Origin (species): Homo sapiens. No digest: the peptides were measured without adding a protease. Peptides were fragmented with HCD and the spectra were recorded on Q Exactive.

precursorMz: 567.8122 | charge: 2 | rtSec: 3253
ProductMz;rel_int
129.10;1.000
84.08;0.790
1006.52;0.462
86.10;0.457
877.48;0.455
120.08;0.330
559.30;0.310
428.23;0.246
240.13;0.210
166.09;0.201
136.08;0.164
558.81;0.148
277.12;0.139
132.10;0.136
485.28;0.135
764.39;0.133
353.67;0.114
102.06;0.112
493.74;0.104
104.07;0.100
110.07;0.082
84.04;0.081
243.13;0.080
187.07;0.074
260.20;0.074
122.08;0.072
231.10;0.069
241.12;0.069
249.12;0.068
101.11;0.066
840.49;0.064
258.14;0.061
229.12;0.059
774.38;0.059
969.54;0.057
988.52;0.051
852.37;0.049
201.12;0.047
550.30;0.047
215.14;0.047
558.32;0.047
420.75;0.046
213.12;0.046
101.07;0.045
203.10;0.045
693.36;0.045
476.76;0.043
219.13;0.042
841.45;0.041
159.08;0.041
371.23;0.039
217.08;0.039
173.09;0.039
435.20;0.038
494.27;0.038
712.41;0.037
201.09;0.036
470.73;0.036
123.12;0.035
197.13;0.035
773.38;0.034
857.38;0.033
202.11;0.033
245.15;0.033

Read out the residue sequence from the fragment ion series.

Neutral precursor mass: 1133.610 Da, from m/z 567.8122 at charge 2+.

Starting from water plus a proton (19.018), the y series reads from the C-terminus:
y1 166.09: +147.07 = F
y 693.36: +527.27 = an unresolved gap
y 764.39: +71.03 = A
y 877.48: +113.09 = L/I
y 1006.52: +129.04 = E
What remains between the final y ion and the whole peptide (MH+)? 128.10 = K

b ladder (N-terminus first), start = proton (1.007):
b2 258.14: +257.13 = a gap consistent with A + W, or E + K, or R + T
b3 371.23: +113.09 = L/I
b 840.49: +469.26 = an unresolved gap
b 969.54: +129.05 = E
Remainder from the last b ion to MH+ minus water: 147.07 = F

Given the precursor mass, the b ion at 840.49 and the y ion at 693.36 break bonds that are 398.23 apart: an unresolved gap

Partial sequence: KELA{398.23}EF. L is written for L/I.

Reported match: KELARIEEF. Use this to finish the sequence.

398.23: RIE, 398.228 by calculation
Its calculated mass is 1133.608 Da, and the precursor gives 1133.610.

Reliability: 99%
Annotated peaks: y(1) +F at 166.09, y(5) at 693.36, y(6) +A at 764.39, y(7) +L at 877.48, y(8) +E at 1006.52, b(2) +KE at 258.14, b(3) +L at 371.23, b(7) at 840.49, b(7) 2+ at 420.75, b(8) +E at 969.54, b(8) 2+ at 485.28, y(2)-H2O at 277.12, y(8)-H2O at 988.52, b(2)-H2O at 240.13, b(2)-NH3 at 241.12, b(4)-NH3 2+ at 213.12, b(8)-NH3 2+ at 476.76, a(1) at 101.11, precursor-H2O 2+ at 558.81, precursor-NH3 2+ at 559.30, int EL-CO at 215.14, int EL at 243.13, immonium E-H2O at 84.04, immonium K-NH3 at 84.08, immonium L/I at 86.10, immonium E at 102.06, immonium F at 120.08